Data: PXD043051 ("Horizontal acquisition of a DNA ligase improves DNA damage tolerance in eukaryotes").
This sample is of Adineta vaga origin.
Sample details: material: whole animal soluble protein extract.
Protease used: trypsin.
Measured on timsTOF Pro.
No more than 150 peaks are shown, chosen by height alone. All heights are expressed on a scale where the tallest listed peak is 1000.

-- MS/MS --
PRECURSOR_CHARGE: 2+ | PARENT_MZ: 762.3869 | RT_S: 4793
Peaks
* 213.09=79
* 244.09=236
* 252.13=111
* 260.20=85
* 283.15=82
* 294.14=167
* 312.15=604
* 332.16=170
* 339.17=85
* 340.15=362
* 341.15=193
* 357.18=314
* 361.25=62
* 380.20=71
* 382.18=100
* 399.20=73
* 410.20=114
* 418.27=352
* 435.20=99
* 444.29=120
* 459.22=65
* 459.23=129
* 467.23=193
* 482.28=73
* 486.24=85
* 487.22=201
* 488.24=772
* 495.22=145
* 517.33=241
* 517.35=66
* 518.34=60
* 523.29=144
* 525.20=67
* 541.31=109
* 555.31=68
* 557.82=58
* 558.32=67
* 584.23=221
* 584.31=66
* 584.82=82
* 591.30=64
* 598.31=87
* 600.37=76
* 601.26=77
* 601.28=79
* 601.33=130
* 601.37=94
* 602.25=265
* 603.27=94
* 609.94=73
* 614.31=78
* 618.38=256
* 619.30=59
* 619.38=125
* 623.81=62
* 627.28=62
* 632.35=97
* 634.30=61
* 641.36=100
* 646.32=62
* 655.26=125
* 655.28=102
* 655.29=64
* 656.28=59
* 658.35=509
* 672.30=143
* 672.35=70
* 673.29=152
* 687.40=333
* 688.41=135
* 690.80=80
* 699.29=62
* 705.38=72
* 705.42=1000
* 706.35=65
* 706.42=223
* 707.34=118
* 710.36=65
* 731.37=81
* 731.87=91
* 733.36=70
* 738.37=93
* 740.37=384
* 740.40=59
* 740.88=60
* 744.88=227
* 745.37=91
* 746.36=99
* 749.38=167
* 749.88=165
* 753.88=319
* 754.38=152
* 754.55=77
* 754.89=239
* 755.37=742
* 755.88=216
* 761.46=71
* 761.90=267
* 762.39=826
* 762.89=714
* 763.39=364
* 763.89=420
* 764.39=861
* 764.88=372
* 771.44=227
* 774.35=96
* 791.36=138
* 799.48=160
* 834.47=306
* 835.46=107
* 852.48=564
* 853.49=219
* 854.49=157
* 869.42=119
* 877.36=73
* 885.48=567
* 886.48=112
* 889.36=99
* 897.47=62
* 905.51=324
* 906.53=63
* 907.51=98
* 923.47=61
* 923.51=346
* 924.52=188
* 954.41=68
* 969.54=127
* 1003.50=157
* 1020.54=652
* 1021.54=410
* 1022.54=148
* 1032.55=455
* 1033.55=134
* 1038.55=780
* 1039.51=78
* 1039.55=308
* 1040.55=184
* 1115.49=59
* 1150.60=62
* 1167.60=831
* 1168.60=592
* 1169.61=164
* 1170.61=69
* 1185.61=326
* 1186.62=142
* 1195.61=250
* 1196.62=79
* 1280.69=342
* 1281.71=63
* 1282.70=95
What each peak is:
260.20,y2+ +IK
361.25,y3+ +T
418.27,y4+ +G
517.33,y5+ +V
618.38,y6+ +T
705.42,y7+ +S
852.48,y8+ +F
923.51,y9+ +A
1020.54,y10+ +D[Dehydrated]
1167.60,y11+ +F
584.31,y11++
1280.69,y12+ +I
244.09,b2+ +DQ
357.18,b3+ +I
601.26,b5+ +FD[Dehydrated]
672.30,b6+ +A
600.37,y6-H2O+
687.40,y7-H2O+
834.47,y8-H2O+
905.51,y9-H2O+
1003.50,y10-NH3+
339.17,b3-H2O+
340.15,b3-NH3+
486.24,b4-H2O+
487.22,b4-NH3+
584.23,b5-NH3+
655.28,b6-NH3+
889.36,b8-NH3+
753.88,prec-NH3++
762.39,prec++
518.34,y5+ 13C
619.38,y6+ 13C
656.28,b6-NH3+ 13C
688.41,y7-H2O+ 13C
706.42,y7+ 13C
754.38,prec-NH3++ 13C
754.89,prec-NH3++ 13C2
762.89,prec++ 13C
853.49,y8+ 13C
854.49,y8+ 13C2
924.52,y9+ 13C
1021.54,y10+ 13C
1022.54,y10+ 13C2
1168.60,y11+ 13C
1169.61,y11+ 13C2
1170.61,y11+ 13C3
Peptide call: DQIFD[Dehydrated]AFSTVGTIK
Certainty: strong
Modifications: dehydration on D5
Molecular formula: C70H106N16O22
Precursor mass error: -4.9 ppm
Intensity explained: 43%
Bonds covered: 11 of 13
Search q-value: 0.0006
Neutral mass: 1522.759 Da
Order not fixed by the main ion series: D1-Q2, I13-K14